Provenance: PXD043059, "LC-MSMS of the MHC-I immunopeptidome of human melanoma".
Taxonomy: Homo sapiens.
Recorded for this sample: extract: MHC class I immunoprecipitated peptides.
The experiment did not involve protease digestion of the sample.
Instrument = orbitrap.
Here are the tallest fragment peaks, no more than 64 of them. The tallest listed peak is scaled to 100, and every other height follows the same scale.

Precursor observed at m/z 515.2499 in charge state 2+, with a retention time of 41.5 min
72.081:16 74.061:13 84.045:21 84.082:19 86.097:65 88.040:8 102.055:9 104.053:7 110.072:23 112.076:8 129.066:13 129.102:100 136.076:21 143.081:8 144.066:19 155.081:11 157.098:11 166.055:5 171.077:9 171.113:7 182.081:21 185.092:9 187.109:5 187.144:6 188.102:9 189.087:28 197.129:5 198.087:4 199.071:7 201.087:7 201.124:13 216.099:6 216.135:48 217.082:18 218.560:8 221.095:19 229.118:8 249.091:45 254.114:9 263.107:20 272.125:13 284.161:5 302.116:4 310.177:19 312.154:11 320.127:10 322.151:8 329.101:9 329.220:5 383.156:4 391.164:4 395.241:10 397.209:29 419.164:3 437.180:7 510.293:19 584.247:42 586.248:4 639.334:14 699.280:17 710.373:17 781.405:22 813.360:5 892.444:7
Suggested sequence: M[Oxidation]TAAEISKY
Confidence in the match: 99%
Molecular formula: C44H72N10O16S | Calculated monoisotopic mass: 1028.4848 Da | Error: +0.4 ppm | Explained intensity: 42% | Protein match: ADP-ribosylation factor-like protein 5B (ARL5B, Q96KC2) | Precursor neutral mass: 1028.485 Da | Residues whose order the peaks leave open: M1-T2
Peaks accounted for:
T immonium	74.061
E-H2O immonium	84.045
K-NH3 immonium	84.082
L/I immonium	86.097
E immonium	102.055
M immonium	104.053
Y immonium	136.076
y1	182.081
b2-CH4SO	185.092
a2	221.095
b2	249.091
int AAE-H2O	254.114
int AAE	272.125
b3-H2O	302.116
y2	310.177
b3	320.127
int ISK	329.220
b4	391.164
y3	397.209
y4	510.293
y5	639.334
y6	710.373
y7	781.405